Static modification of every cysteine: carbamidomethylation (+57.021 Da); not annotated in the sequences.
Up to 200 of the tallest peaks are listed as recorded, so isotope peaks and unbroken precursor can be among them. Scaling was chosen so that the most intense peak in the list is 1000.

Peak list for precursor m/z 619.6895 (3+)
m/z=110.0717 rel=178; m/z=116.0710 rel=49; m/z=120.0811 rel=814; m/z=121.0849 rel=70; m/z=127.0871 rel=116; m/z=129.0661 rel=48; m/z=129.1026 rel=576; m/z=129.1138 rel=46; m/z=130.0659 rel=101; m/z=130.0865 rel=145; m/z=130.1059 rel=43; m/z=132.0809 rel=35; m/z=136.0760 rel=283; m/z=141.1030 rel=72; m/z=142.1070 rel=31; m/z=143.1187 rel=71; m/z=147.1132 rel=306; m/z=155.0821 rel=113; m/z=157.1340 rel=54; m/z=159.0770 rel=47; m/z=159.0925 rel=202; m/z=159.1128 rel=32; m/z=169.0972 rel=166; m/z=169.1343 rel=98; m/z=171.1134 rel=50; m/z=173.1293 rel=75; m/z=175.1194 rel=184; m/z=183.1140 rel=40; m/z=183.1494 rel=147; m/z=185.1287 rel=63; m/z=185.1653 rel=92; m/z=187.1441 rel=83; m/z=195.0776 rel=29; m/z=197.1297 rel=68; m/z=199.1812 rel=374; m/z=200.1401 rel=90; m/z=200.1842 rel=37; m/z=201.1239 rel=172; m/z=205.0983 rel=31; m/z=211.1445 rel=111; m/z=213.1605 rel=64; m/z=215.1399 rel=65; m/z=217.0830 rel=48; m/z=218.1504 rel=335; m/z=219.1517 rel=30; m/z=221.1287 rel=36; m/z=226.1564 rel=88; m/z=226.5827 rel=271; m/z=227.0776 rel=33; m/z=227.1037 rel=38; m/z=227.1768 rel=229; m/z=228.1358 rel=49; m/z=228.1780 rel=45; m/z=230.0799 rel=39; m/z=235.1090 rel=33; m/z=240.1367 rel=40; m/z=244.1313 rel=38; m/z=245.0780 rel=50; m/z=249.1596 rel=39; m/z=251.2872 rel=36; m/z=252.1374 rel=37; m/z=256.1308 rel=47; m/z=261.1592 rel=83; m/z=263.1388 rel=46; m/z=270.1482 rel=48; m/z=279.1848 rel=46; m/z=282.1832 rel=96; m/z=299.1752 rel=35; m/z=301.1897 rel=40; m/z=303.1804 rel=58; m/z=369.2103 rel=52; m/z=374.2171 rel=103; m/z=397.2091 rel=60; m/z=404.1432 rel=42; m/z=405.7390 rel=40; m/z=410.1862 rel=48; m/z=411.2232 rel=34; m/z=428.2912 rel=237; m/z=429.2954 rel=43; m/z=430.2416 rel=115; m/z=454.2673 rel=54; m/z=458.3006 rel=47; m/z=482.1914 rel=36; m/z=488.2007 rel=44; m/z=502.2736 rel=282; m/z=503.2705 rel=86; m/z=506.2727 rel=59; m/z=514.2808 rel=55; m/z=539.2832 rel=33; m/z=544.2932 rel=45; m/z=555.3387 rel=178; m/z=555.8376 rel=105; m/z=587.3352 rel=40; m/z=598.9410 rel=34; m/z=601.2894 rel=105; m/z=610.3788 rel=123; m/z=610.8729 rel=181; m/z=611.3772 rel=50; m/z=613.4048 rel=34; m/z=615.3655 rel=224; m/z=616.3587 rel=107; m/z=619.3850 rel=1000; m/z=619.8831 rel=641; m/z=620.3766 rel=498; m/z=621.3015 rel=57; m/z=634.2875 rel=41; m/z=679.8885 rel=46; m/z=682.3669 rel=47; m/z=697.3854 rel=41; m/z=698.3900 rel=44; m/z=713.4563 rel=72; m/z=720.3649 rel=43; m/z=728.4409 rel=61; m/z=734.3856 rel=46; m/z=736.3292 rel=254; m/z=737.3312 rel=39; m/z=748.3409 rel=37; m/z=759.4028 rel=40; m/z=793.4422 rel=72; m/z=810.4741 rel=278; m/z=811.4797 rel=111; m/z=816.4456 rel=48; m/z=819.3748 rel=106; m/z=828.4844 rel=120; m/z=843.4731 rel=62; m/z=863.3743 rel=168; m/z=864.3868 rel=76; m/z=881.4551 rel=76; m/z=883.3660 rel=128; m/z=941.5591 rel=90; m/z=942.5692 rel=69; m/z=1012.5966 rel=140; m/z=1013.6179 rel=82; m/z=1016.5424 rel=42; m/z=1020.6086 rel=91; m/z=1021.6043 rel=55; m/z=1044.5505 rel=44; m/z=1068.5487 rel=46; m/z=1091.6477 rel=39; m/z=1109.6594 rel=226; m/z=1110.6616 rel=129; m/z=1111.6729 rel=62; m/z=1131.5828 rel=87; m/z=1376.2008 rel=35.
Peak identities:
  129.1138 immonium R
  175.1194 y(1)
  199.1812 a(2)
  200.1842 a(2)+i
  227.1768 b(2)
  228.1780 b(2)+i
  303.1804 y(2)
  374.2171 y(3)
  502.2736 y(4)
  615.3655 y(5)
  728.4409 y(6)
  759.4028 y(14)(2+)
  843.4731 y(7)
  1044.5505 y(9)
  1131.5828 y(10)
Proposed peptide: LILSSVLSSNDLLQAQR - 90%
Chemical formula: C80H141N23O27
Calculated mass: 1856.0367 Da
Mass error: +5.3 ppm
Share of listed intensity explained: 12%
Cleavages seen: 11 of 16
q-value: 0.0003

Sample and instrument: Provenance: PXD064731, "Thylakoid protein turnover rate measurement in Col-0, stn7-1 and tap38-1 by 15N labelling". In terms of species, the sample is from Arabidopsis thaliana. Conditions of this sample: strain: Col-0; genotype: wild type; treatment: 15N metabolic labelling. Proteins were cut into peptides with trypsin. Instrument: Orbitrap Exploris 240; fragmentation: HCD.